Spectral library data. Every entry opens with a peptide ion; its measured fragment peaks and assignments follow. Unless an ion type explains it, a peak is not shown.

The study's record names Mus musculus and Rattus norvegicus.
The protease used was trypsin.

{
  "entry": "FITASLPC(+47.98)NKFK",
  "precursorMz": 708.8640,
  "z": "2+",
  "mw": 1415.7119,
  "mz": [120.081, 129.102, 130.087, 145.097, 147.113, 173.092, 197.128, 215.139, 233.165, 242.113, 243.145, 260.123, 261.159, 294.180, 344.197, 362.207, 363.096, 392.687, 415.234, 422.276, 491.192, 502.268, 519.294, 520.277, 536.319, 638.258, 670.286, 687.312, 767.337, 784.364, 897.445, 984.482, 1055.517, 1156.564],
  "ab": [41.92, 5.56, 2.90, 4.42, 4.56, 7.30, 1.97, 3.18, 60.25, 8.41, 2.44, 5.83, 22.78, 8.40, 11.29, 8.87, 2.60, 3.75, 3.98, 14.28, 19.40, 6.88, 3.34, 2.74, 14.45, 8.51, 3.07, 20.25, 12.41, 100.00, 6.20, 8.61, 4.72, 8.38],
  "label": ["immonium F", "y1-18", "y1-17", "internal TA-28", "y1", "internal TA", "internal IT-18", "internal IT", "a2", "internal TAS-18", "internal NK", "internal TAS", "b2", "y2", "b3-18", "b3", "internal PC(+47.98)N", "y6^2", "b4-18", "y3", "internal PC(+47.98)NK", "b5-18", "y4-17", "b5", "y4", "internal PC(+47.98)NKF", "y5-17", "y5", "y6-17", "y6", "y7", "y8", "y9", "y10"]
}
Confidence: 0.90

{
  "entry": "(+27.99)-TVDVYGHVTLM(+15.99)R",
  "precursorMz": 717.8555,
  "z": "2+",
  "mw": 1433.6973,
  "mz": [110.071, 136.076, 175.119, 187.108, 195.087, 201.123, 211.108, 215.103, 229.118, 237.134, 258.157, 316.150, 322.150, 326.135, 344.145, 354.710, 358.149, 371.238, 383.221, 386.710, 415.220, 435.237, 443.213, 457.221, 464.752, 472.288, 496.753, 514.286, 536.286, 546.287, 571.356, 571.800, 603.801, 606.280, 635.354, 653.334, 685.856, 708.415, 708.854, 765.436, 800.355, 829.434, 899.420, 928.498, 992.497, 1142.591, 1206.585],
  "ab": [15.20, 8.12, 12.77, 7.45, 4.21, 19.70, 10.35, 7.68, 40.50, 3.50, 3.48, 4.29, 3.90, 10.56, 100.00, 7.88, 7.80, 4.78, 4.69, 11.65, 24.30, 2.74, 31.20, 2.64, 11.88, 18.48, 12.43, 5.58, 15.98, 5.17, 16.59, 3.60, 4.32, 3.20, 14.75, 2.90, 21.98, 16.91, 3.86, 51.07, 9.20, 27.34, 5.11, 59.18, 27.27, 7.96, 3.25],
  "label": ["immonium H", "immonium Y", "y1", "internal VD-28", "internal GH", "a2", "b2-18", "internal VD", "b2", "internal HV", "y2-64", "a3", "y2", "b3-18", "b3", "y6-64^2", "internal YGH", "y3-64", "y7-64^2", "y6^2", "y7^2", "y3", "b4", "internal VYGH", "y8-64^2", "y4-64", "y8^2", "y9-64^2", "y4", "y9^2", "y5-64", "y10-64^2", "y10^2", "b5", "y5", "y11^2", "p-64^2", "y6-64", "p-18^2", "y7-64", "b7", "y7", "b8", "y8-64", "y8", "y10-64", "y10"]
}
Confidence: 0.85

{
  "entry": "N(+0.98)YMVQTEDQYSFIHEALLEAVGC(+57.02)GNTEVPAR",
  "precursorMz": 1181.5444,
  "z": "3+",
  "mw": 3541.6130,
  "mz": [104.053, 110.072, 136.076, 175.119, 203.121, 228.135, 231.116, 251.102, 279.097, 314.170, 326.182, 343.208, 359.174, 392.127, 407.156, 410.138, 442.275, 474.183, 481.213, 509.204, 571.324, 672.373, 738.315, 786.417, 843.439, 961.979, 1003.460, 1043.468, 1060.482, 1159.556, 1230.585, 1359.624, 1472.725],
  "ab": [13.98, 5.59, 8.81, 17.20, 8.47, 6.95, 6.62, 59.18, 92.29, 3.85, 5.17, 100.00, 6.45, 4.90, 3.88, 60.74, 24.10, 4.78, 5.79, 16.78, 4.96, 7.71, 7.08, 7.15, 20.06, 4.17, 19.75, 4.77, 83.79, 21.31, 25.20, 14.47, 7.36],
  "label": ["immonium M", "immonium H", "immonium Y", "y1", "internal MV-28", "internal VQ", "internal MV", "a2", "b2", "internal EAL", "y3-17", "y3", "internal MVQ", "b3-18", "internal DQY", "b3", "y4", "internal QTED", "a4", "b4", "y5", "y6", "b6", "y7", "y8", "y18^2", "y9", "y10-17", "y10", "y11", "y12", "y13", "y14"]
}
Confidence: 0.95

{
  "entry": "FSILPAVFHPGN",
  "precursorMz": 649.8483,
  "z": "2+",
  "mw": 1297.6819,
  "mz": [110.071, 120.081, 133.060, 141.102, 155.081, 169.097, 173.127, 201.123, 202.124, 207.113, 217.097, 235.106, 257.140, 268.166, 285.132, 287.135, 330.181, 348.192, 384.202, 406.183, 415.233, 419.712, 424.193, 433.278, 455.240, 461.272, 552.292, 571.263, 670.328, 741.362, 821.394, 838.420, 951.502],
  "ab": [15.03, 29.49, 2.49, 2.99, 4.11, 9.00, 5.47, 9.47, 2.19, 13.94, 16.48, 31.64, 5.64, 12.46, 11.54, 29.88, 100.00, 21.74, 4.97, 10.52, 10.52, 27.39, 15.45, 5.40, 4.95, 3.09, 74.61, 11.17, 11.10, 11.43, 9.77, 85.84, 14.01],
  "label": ["immonium H", "immonium F", "y1", "internal PA-28", "internal PG", "internal PA", "internal SI-28", "internal SI", "internal SI+i", "a2", "b2-18", "b2", "internal FH-28", "internal PAV", "internal FH", "y3", "b3-18", "b3", "internal VFH", "y4-18", "internal PAVF", "y8^2", "y4", "a4", "internal AVFH", "b4", "internal PAVFH", "y5", "y6", "y7", "y8-17", "y8", "y9"]
}
Confidence: 0.99

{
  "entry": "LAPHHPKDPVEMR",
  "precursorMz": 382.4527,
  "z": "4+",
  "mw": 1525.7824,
  "mz": [110.071, 157.134, 158.093, 175.119, 185.128, 207.126, 226.155, 235.119, 275.125, 289.134, 306.159, 316.165, 341.181, 372.178, 417.190, 435.202, 478.243, 486.254, 534.271, 538.286, 546.274, 631.323, 746.346, 971.489],
  "ab": [71.63, 75.10, 13.44, 39.82, 34.62, 8.27, 17.03, 100.00, 34.30, 9.79, 59.28, 21.47, 13.76, 24.18, 23.30, 69.24, 7.45, 15.28, 19.57, 8.59, 12.50, 80.18, 16.99, 17.03],
  "label": ["immonium H", "a2", "y1-17", "y1", "b2", "internal PH-28", "internal PK", "internal PH", "internal HH", "y2-17", "y2", "y5^2", "internal PKD", "internal PHH", "y3-18", "y3", "internal HPKD", "y8^2", "y4", "b5-18", "y9-17^2", "y5", "y6", "y8"]
}
Confidence: 0.99